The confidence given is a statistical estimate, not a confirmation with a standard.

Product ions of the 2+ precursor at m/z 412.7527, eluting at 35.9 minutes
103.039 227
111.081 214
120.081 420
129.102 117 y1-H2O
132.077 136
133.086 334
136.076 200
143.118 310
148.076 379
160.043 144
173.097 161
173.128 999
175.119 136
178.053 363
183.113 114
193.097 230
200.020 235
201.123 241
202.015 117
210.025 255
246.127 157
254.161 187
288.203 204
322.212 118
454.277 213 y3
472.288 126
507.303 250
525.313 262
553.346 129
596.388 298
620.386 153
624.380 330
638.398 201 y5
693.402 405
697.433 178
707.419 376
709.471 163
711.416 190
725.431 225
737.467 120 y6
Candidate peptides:
1. SVAILH[Carbamidomethyl]K: 40%
2. VSPGPVLR: 20%
Measured neutral mass: 823.491 Da

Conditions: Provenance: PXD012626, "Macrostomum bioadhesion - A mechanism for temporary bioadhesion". The sample was prepared from Macrostomum lignano. Conditions of this sample: strain: DV1; material: adhesive footprints. Protease: trypsin. Peptides were fragmented with HCD and the spectra were recorded on Q Exactive.